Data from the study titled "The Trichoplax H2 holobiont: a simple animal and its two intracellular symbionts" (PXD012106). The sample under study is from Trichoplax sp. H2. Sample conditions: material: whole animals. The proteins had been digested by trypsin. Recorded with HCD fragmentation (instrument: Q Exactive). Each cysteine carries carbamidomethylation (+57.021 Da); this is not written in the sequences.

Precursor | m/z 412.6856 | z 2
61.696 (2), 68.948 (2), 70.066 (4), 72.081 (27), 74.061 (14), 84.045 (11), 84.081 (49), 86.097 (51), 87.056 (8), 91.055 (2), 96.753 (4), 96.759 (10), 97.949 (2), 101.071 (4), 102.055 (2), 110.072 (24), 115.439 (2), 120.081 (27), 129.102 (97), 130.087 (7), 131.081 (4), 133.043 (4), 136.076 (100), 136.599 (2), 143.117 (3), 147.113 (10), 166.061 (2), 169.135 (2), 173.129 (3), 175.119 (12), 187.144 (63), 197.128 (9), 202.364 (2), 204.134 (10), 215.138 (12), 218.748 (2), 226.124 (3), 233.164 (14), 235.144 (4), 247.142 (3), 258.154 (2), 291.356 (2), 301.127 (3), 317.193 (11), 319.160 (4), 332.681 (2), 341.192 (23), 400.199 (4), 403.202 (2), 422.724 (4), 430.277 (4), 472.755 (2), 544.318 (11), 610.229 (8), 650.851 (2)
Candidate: TLCMDGK, 95%
Mods: only the fixed ones
Elemental formula: C32H57N9O12S2
Mass error: -0.2 ppm
Bonds covered: 4 of 6
Neutral mass: 823.357 Da
Stretches of unproven order: T1-L2, C3-M4
Fragment matches: 147.113 (y1), 204.134 (y2), 319.160 (y3), 610.229 (y5), 215.138 (b2), 129.102 (y1-H2O), 130.087 (y1-NH3), 197.128 (b2-H2O), 74.061 (a1), 187.144 (a2), 84.081 (K-NH3 immonium), 86.097 (L/I immonium), 133.043 (C(cam) immonium)